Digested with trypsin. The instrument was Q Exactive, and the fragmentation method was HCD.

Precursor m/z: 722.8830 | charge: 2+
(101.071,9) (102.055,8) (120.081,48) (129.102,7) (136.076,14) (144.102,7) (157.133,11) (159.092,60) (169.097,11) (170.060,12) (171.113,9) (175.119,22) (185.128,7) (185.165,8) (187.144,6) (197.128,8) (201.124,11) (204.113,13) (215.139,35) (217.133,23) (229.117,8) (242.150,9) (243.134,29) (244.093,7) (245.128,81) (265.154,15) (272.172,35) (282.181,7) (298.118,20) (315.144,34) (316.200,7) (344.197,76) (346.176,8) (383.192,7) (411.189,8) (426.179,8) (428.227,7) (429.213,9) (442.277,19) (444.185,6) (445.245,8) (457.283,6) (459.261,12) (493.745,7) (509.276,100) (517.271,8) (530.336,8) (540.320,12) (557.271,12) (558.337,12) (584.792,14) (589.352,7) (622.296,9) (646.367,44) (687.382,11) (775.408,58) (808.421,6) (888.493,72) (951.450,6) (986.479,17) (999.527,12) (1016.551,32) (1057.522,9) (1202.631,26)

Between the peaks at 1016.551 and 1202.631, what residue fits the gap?
The gap is 186.080, which matches tryptophan (W), residue mass 186.079.

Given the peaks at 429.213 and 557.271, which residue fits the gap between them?
Observed difference: 128.058. Matching residue: glutamine (Q). Residue mass: 128.059.

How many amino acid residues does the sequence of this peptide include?
Number of residues: 12.

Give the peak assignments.
- y1 +R, 175.119
- y2 +P, 272.172
- y4 +GL, 442.277
- y6 +GF, 646.367
- y7 +E, 775.408
- y8 +L, 888.493
- y9 +Q, 1016.551
- y10 +W, 1202.631
- b2 +IE, 243.134
- b3 +W, 429.213
- b4 +Q, 557.271
- y9-NH3, 999.527
- a2, 215.139
- internal-GL, 171.113
- internal-QL, 242.150
- internal-WQ, 315.144
- internal-EWQ-H2O, 426.179
- internal-WQL, 428.227
- internal-EWQ, 444.185
- Imm-Q, 101.071
- Imm-E, 102.055
- Imm-F, 120.081
- Imm-W, 159.092

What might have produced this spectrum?
- IEWQLEGFGLPR (99%)

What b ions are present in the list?
b2, b3 and b4.

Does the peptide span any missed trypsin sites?
None present.

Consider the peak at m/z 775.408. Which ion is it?
The annotation at m/z 775.408 is y7, which stands for the last 7 residues (EGFGLPR), charge 1+.

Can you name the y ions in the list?
y1, y2, y4, y6, y7, y8, y9 and y10.